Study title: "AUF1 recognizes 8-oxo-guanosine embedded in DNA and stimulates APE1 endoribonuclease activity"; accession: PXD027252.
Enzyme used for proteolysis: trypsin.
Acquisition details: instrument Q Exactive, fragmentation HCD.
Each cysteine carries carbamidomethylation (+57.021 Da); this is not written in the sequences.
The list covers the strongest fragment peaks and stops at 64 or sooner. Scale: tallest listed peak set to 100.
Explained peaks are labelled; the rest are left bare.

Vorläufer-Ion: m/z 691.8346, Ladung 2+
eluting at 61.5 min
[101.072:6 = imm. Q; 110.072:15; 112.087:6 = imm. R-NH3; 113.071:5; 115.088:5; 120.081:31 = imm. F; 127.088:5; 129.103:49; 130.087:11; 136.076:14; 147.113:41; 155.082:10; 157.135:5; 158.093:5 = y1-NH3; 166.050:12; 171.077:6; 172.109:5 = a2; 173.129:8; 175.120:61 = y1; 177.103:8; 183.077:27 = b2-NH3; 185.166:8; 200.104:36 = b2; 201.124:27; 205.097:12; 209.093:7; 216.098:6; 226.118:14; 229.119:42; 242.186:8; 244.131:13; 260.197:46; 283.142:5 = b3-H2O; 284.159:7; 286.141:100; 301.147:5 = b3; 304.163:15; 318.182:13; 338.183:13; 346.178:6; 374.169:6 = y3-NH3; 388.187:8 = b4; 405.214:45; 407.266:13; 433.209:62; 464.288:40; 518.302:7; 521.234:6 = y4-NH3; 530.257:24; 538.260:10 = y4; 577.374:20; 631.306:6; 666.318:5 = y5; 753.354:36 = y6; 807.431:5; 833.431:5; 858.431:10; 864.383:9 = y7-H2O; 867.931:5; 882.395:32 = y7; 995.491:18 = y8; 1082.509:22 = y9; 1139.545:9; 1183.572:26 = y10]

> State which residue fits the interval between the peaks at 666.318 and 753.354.
Spacing 87.036 -> serine (S), residue mass 87.032.

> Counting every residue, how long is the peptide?
It has 12 residues.

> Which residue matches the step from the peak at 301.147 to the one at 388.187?
It works out to 87.040, which fits serine (S) (residue mass 87.032).

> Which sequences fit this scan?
{"AQTSLESQFTDR": "99%"}

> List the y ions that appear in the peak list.
y1, y4, y5, y6, y7, y8, y9 and y10.

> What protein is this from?
Thyroid transcription factor 1-associated protein 26 (CCDC59, Q9P031), residues 77 to 88.

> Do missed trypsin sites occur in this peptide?
It has none.